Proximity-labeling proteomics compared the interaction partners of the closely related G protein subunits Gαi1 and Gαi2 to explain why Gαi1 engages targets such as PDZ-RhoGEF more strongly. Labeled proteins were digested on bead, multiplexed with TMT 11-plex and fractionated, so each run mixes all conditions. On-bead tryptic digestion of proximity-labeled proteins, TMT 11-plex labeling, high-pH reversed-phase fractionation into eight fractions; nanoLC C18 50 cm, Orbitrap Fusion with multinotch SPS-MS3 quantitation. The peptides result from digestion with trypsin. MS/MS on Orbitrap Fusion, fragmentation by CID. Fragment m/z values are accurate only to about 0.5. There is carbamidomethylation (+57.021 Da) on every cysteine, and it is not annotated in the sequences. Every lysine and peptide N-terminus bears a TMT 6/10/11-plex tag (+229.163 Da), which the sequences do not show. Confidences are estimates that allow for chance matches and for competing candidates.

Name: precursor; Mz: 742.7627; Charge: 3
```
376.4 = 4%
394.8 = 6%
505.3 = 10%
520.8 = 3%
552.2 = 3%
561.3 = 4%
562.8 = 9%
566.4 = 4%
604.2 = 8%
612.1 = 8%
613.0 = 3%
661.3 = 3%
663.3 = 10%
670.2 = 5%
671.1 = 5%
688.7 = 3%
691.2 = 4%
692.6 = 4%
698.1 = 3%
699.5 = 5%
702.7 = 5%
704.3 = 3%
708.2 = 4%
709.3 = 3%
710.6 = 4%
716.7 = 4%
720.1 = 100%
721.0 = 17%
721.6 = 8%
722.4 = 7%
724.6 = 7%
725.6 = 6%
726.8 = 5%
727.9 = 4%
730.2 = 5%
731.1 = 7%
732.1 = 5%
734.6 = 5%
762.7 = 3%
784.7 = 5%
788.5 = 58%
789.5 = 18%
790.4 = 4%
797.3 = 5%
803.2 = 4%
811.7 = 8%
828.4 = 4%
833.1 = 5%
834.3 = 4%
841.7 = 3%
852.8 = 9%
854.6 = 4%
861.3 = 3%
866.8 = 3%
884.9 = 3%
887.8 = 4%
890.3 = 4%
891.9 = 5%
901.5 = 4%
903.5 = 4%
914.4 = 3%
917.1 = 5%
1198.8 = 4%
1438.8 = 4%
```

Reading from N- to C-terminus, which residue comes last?
Lysine, K.

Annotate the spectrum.
y1 (376.4), y2 (505.3), y3 (604.2), y5 (788.5), b4 (699.5), b6 (914.4), b8 2+ (562.8), b11 (1438.8), b11 2+ (720.1), b14-H2O 2+ (852.8), y5 13C (789.5)

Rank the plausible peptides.
NEIIQSPISQVPSVEK, confident, 99%

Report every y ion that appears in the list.
y1, y2, y3 and y5.

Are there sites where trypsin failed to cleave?
None.

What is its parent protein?
Zinc finger FYVE domain-containing protein 16 (ZFYVE16, Q7Z3T8), residues 934 to 949.

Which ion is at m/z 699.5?
Ion b4 is the peak at m/z 699.5: the first 4 residues (NEII), charge 1+.